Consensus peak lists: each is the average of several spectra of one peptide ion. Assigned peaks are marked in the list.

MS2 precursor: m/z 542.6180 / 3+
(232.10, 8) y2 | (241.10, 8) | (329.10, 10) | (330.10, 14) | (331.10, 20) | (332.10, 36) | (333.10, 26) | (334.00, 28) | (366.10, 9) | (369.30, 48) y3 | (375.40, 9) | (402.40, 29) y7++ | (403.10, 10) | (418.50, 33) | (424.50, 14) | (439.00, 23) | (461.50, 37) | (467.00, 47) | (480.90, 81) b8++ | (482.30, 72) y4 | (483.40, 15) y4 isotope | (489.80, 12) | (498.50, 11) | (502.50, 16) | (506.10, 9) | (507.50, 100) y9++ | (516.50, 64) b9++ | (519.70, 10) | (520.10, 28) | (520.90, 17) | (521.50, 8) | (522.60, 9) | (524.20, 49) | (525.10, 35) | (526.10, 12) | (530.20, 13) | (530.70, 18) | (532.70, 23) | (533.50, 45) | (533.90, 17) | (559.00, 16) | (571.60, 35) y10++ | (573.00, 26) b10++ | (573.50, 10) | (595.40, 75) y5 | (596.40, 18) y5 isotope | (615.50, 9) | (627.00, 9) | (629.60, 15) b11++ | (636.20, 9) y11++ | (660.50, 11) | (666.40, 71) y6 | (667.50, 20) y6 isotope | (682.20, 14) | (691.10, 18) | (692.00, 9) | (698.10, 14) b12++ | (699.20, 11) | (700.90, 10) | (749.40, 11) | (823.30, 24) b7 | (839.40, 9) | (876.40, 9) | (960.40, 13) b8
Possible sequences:
* Q(-17.03)DEEKPLHALLHGR (0.99)
Calculated mass: 1624.8322 Da
Species: Rattus norvegicus
Order not fixed by the main ion series: Q1-E3, P6-L7, G13-R14

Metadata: Taxonomy: Rattus norvegicus. For these spectra the fragmentation method was CID. Fragment masses are of low resolution, good to about 0.5 m/z.